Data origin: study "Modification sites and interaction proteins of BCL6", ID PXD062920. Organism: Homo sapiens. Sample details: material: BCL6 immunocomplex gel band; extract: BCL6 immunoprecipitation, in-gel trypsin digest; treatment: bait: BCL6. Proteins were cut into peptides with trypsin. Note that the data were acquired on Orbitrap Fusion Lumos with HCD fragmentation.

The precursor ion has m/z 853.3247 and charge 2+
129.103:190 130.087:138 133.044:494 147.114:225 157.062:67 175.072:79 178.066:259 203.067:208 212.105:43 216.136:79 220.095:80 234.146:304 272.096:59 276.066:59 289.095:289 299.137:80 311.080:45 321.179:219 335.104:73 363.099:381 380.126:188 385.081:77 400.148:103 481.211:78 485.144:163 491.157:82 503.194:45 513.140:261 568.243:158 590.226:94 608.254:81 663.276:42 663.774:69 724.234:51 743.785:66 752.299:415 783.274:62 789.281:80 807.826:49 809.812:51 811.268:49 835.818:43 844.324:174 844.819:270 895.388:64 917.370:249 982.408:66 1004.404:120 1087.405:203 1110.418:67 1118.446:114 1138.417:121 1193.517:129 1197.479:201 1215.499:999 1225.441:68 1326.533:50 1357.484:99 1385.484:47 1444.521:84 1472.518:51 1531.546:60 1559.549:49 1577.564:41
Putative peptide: SDC(cam)QPNSPTESC(cam)SSK with a sodium ion in place of a proton (+21.982 Da) (unlocalised) - 0.90
Observed mass: 1704.635 Da
Peak identities:
129.103 190 y1-H2O
130.087 138 y1-NH3
133.044 494 immonium C(cam)
147.114 225 y1
157.062 67 ?
175.072 79 a2
178.066 259 ?
203.067 208 b2
212.105 43 internal PN
216.136 79 y2-H2O
220.095 80 ?
234.146 304 y2
272.096 59 ?
276.066 59 internal DC(cam)
289.095 289 ?
299.137 80 internal PNS
311.080 45 ?
321.179 219 y3
335.104 73 a3
363.099 381 b3
380.126 188 ?
385.081 77 ?
400.148 103 ?
481.211 78 y4
485.144 163 ?
491.157 82 b4
503.194 45 ?
513.140 261 ?
568.243 158 y5
590.226 94 ?
608.254 81 y11++
663.276 42 y12-H2O++
663.774 69 y12-NH3++
724.234 51 ?
743.785 66 y13-NH3++
752.299 415 y13++
783.274 62 ?
789.281 80 b7
807.826 49 ?
809.812 51 y14++
811.268 49 ?
835.818 43 ?
844.324 174 precursor-H2O++
844.819 270 precursor-NH3++
895.388 64 ?
917.370 249 y8
982.408 66 ?
1004.404 120 y9
1087.405 203 ?
1110.418 67 a10
1118.446 114 y10
1138.417 121 b10
1193.517 129 ?
1197.479 201 y11-H2O
1215.499 999 y11
1225.441 68 b11
1326.533 50 y12-NH3
1357.484 99 a12
1385.484 47 b12
1444.521 84 a13
1472.518 51 b13
1531.546 60 a14
1559.549 49 b14
1577.564 41 ?